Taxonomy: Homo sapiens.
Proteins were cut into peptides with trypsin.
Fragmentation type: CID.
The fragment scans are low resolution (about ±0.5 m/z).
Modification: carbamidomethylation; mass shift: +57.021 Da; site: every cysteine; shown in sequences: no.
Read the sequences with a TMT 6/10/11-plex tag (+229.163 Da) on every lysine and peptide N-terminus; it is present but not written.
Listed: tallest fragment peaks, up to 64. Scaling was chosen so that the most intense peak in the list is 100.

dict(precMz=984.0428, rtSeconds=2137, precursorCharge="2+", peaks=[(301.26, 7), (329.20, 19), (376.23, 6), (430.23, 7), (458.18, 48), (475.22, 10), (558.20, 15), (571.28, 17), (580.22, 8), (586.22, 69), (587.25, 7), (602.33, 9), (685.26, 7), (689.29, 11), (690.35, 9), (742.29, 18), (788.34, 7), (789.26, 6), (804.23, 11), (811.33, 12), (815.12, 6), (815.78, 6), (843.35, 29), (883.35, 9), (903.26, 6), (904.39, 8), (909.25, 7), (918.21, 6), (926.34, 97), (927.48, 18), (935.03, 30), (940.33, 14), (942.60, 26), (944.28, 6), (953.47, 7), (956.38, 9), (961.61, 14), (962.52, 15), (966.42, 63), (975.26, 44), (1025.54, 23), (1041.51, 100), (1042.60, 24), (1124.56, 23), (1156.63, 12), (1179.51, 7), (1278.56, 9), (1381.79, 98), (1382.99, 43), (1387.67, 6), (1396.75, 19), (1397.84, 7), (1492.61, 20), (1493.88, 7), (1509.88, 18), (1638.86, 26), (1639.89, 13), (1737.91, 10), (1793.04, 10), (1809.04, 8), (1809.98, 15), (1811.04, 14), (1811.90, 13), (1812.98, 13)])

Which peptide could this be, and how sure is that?
VEQPQDVVTGNPTVVR
Chance of being right: 99%

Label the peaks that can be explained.
y(5) = 571.28, y(6) = 685.26, y(7) = 742.29, y(8) = 843.35, y(9) = 942.60, y(10) = 1041.51, y(11) = 1156.63, y(13) = 1381.79, y(14) = 1509.88, y(15) = 1638.86, b(1) = 329.20, b(2) = 458.18, b(3) = 586.22, b(5) = 811.33, b(6) = 926.34, b(7) = 1025.54, b(8) = 1124.56, b(11) = 1396.75, b(12) = 1493.88, b(15) = 1793.04, b(6)-NH3 = 909.25, a(1) = 301.26, a(2) = 430.23, a(3) = 558.20, precursor-H2O²⁺ = 975.26, b(3) isotope = 587.25, b(6) isotope = 927.48, y(10) isotope = 1042.60, y(13) isotope = 1382.99, b(11) isotope = 1397.84, y(15) isotope = 1639.89

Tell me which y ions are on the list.
y5, y6, y7, y8, y9, y10, y11, y13, y14 and y15.

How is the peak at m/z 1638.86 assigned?
The signal at m/z 1638.86 is annotated y(15): the last 15 residues (EQPQDVVTGNPTVVR), charge 1+.

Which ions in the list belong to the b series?
b1, b2, b3, b5, b6, b7, b8, b11, b12 and b15.